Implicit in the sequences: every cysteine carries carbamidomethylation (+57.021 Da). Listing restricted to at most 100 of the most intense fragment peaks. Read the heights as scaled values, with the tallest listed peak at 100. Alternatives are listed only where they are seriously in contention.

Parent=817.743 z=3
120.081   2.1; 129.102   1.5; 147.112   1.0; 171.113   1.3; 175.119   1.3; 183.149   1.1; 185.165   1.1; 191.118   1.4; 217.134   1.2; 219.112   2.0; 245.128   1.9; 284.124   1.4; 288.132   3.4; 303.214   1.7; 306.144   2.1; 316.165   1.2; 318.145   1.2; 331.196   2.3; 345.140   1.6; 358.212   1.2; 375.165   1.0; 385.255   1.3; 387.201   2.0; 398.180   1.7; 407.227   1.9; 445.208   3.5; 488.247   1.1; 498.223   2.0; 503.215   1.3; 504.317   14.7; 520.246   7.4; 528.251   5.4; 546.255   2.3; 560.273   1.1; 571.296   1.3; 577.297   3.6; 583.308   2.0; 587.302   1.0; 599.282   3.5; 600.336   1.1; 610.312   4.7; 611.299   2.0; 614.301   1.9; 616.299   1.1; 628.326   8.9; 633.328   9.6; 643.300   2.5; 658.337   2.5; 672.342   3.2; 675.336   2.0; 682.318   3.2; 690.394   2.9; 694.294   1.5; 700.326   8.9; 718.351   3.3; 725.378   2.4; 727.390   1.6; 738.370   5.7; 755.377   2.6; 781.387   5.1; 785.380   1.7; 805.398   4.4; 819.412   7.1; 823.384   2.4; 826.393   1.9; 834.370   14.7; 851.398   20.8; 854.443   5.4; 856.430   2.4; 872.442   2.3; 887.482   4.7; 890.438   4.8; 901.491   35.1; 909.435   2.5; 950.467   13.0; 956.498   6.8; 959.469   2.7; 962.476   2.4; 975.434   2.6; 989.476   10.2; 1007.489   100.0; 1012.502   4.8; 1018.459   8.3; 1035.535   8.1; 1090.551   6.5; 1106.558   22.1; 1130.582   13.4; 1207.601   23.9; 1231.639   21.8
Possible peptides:
1) VATENIPFAETATVGVW(diox)INSGSR	0.90
Modified residues: dioxidation on W17
Molecular formula: C107H167N29O37
Theoretical neutral mass: 2450.2078 Da
Intensity explained: 54%
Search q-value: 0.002
Source protein: mitochondrial processing peptidase (PPAR00522_LOCUS13793, A0A7S0V6E6)
Residues: 69-91
Neutral mass: 2450.207 Da
Annotation: [(120.081, "F immonium"), (171.113, "b(2)"), (175.119, "y(1)"), (191.118, "internal FA-CO"), (217.134, "internal PF-CO"), (219.112, "internal FA"), (245.128, "internal PF"), (316.165, "internal PFA"), (318.145, "internal VW(diox)"), (345.140, "internal TEN"), (358.212, "internal IPF"), (375.165, "internal GVW(diox)"), (445.208, "internal PFAE"), (488.247, "internal GVW(diox)I"), (498.223, "b(5)-NH3"), (503.215, "y(5)-NH3"), (520.246, "y(5)"), (546.255, "internal PFAET"), (600.336, "a(6)"), (610.312, "b(6)-H2O"), (611.299, "b(6)-NH3"), (616.299, "y(6)-NH3"), (628.326, "b(6)"), (633.328, "y(6)"), (725.378, "b(7)"), (781.387, "y(15)-H2O(2+)"), (834.370, "y(7)-NH3"), (851.398, "y(7)"), (854.443, "b(8)-H2O"), (872.442, "b(8)"), (950.467, "y(8)"), (989.476, "y(9)-H2O"), (1007.489, "y(9)"), (1106.558, "y(10)"), (1207.601, "y(11)")]

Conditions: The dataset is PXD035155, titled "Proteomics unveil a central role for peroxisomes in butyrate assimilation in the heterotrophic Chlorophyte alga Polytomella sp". Species of origin: Polytomella sp. SAG 198.80. Experimental condition: strain: SAG 198.80; material: cells; medium: HAP medium with acetate (1 gC/L); time: exponential growth phase. Digested with trypsin. The instrument in this experiment was Q Exactive HF.